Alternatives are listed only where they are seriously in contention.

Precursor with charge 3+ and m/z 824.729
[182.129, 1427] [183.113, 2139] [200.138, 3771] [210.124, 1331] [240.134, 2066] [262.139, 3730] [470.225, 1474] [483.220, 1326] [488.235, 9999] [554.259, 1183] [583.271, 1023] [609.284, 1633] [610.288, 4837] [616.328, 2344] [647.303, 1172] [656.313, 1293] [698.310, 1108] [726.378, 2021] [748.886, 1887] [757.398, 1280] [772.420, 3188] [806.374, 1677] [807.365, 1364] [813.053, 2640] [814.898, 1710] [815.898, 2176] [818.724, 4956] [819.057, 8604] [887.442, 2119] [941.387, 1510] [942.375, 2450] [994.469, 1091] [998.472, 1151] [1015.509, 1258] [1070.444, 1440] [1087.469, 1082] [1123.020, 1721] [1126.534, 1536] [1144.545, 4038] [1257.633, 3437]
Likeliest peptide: QVEKN(+0.98)DEDQKIEQDGVKPEDK 95%
Elemental formula: C102H166N28O43
Monoisotopic mass: 2471.1664 Da
Matched intensity: 73%
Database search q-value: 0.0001
Protein match: Neuromodulin (Gap43, P06837)
Protein's organism: Mus musculus
Observed mass: 2471.165 Da
Residues whose order the peaks leave open: Q1-V2, E3-K4, N5-E7, G15-V16, P18-E19, D20-K21
Labelled peaks:
262.139: y2
488.235: y4
616.328: y5
772.420: y7
887.442: y8
1015.509: y9
1144.545: y10
1257.633: y11
757.398: y13(2+)
814.898: y14(2+)
994.469: y17(2+)
1123.020: y19(2+)
1087.469: b9
470.225: y4-H2O
998.472: y9-NH3
1126.534: y10-H2O
748.886: y13-NH3(2+)
210.124: b2-H2O
583.271: b5-NH3
698.310: b6-NH3
941.387: b8-H2O
942.375: b8-NH3
1070.444: b9-NH3
656.313: b11-NH3(2+)
200.138: a2
818.724: prec-H2O(3+)
819.057: prec-NH3(3+)

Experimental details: In terms of species, the sample is from Mus musculus. Sample details: material: whole brain; genotype: microglia-specific Grb2 knockout (Cx3cr1-Cre Grb2 fl/fl); health: hydrocephalus. The protein sample was treated with trypsin for digestion. Recorded with HCD fragmentation (instrument: Q Exactive Plus).